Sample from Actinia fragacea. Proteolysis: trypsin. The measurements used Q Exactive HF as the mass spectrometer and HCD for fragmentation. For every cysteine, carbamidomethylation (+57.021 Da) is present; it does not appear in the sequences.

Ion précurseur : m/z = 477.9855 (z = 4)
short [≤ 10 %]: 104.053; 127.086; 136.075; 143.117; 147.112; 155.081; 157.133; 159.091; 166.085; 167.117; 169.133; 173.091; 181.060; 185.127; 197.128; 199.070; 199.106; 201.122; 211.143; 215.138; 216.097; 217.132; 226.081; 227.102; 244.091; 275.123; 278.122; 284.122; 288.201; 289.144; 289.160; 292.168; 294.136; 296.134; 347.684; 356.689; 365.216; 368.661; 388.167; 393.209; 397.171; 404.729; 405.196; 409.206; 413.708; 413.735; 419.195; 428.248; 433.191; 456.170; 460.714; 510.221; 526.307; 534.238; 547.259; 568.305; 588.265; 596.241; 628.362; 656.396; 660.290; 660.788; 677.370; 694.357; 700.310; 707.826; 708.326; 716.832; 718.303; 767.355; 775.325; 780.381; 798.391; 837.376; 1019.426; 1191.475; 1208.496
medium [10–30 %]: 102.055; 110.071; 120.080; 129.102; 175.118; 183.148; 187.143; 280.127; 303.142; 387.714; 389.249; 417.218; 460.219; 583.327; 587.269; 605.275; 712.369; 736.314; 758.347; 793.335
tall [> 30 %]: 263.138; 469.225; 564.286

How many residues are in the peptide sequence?
18 residues.

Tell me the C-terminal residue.
F (phenylalanine).

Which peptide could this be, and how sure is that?
TGHHTAMGPEGDKLTLPF
Confidence: 99%

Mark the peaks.
102.055 is Imm-E; 104.053 is Imm-M; 110.071 is Imm-H; 120.080 is Imm-F; 166.085 is y1; 263.138 is y2; 278.122 is b3-18; 284.122 is int. GPE; 294.136 is b6-18^2; 296.134 is b3; 303.142 is b6^2; 368.661 is b7^2; 388.167 is b8-18^2; 397.171 is b8^2; 405.196 is a4; 433.191 is b4; 510.221 is b10^2; 534.238 is b5; 587.269 is b6-18; 596.241 is b12^2; 605.275 is b6; 660.290 is b13^2; 660.788 is b13^2 isotope; 707.826 is b14-18^2; 708.326 is b14-18^2 isotope; 716.832 is b14^2; 718.303 is b7-18; 736.314 is b7; 758.347 is b15-18^2; 767.355 is b15^2; 775.325 is b8-18; 793.335 is b8; 798.391 is y15-18^2; 1019.426 is b10; 1191.475 is b12

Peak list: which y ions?
y1 and y2.

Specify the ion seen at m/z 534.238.
m/z 534.238 = b5; the first 5 residues (TGHHT), charge 1+.